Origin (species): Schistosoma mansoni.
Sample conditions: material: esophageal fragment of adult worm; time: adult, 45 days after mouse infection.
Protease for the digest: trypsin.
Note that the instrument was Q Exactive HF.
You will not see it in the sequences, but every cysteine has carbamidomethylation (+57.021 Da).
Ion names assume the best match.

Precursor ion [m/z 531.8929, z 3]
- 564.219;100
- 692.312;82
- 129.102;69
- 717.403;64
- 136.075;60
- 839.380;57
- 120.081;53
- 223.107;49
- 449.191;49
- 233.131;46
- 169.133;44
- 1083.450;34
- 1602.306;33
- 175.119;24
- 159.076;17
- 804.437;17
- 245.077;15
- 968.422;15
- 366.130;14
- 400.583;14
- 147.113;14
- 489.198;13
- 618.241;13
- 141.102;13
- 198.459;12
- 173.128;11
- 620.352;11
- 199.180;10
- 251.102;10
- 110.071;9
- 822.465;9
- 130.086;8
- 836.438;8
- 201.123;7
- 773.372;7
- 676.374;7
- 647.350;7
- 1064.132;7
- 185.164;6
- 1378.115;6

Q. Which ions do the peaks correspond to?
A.
120.081: imm F
136.075: imm Y
173.128: int(IS-CO)
175.119: y1
201.123: int(IS)
223.107: int(SY-CO)
233.131: a2
245.077: int(DE)
251.102: int(SY)
366.130: int(SYD)
449.191: y3
564.219: y4
692.312: y5
839.380: y6
968.422: y7
1083.450: y8

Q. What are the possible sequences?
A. M(ox)ISYDEFKDNCR (99%)

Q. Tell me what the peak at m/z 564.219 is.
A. m/z 564.219 is due to y4, that is, the last 4 residues (DNCR), charge 1+.

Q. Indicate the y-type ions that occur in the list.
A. y1, y3, y4, y5, y6, y7 and y8.